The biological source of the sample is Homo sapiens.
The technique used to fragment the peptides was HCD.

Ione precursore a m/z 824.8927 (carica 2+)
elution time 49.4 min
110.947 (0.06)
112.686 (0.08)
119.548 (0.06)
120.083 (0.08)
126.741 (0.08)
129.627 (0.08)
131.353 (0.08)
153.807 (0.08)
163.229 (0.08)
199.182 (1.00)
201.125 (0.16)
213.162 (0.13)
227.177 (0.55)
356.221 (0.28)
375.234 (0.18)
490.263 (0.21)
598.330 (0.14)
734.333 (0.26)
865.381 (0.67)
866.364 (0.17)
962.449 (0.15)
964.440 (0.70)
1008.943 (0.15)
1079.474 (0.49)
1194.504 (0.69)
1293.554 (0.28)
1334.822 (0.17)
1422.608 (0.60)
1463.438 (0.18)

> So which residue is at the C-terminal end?
R = arginine.

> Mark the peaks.
199.182 -> a2+, 201.125 -> internal-SL, 227.177 -> b2+, 356.221 -> b3+, 375.234 -> y3+, 490.263 -> y4+, 734.333 -> y6+, 865.381 -> y7+, 964.440 -> y8+, 1079.474 -> y9+, 1194.504 -> y10+, 1293.554 -> y11+, 1422.608 -> y12+

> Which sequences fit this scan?
LIEVDDVMEDDSLR
Certainty: 0.90

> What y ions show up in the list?
y3, y4, y6, y7, y8, y9, y10, y11 and y12.

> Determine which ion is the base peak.
The m/z 199.182 peak is a2+, meaning the first 2 residues (LI), charge 1+, minus CO.